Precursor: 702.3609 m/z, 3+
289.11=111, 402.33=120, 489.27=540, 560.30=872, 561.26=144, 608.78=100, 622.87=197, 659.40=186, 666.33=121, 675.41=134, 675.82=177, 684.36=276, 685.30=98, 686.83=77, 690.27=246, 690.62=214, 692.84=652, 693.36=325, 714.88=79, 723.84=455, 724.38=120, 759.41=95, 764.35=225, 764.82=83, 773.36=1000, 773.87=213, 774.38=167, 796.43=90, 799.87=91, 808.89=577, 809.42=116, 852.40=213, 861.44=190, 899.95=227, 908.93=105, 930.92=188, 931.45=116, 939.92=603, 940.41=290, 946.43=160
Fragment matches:
mz,ion
773.36,b(15)++
560.30,y(5)+
939.92,y(18)++
808.89,b(16)++
489.27,y(4)+
723.84,b(14)++
899.95,b(18)-H2O++
764.35,b(15)-H2O++
622.87,b(12)++
861.44,y(8)+
659.40,y(6)+
774.38,y(7)+
561.26,y(5)+ M+1
666.33,b(13)++
402.33,y(3)+
289.11,y(2)+
908.93,b(18)++
799.87,b(16)-H2O++
796.43,y(15)++
714.88,b(14)-H2O++
Rank 1: LLSAEETATKAESDVASLNR - probable, 90%
Modifications: none
Molecular formula: C87H149N25O35
Calculated monoisotopic mass: 2104.0648 Da
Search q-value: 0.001
Neutral mass: 2104.061 Da
Residues the ladder does not order: S3-E5, E6-E12, N19-R20

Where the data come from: Proteolytic enzyme: trypsin. Fragment m/z values are accurate only to about 0.5.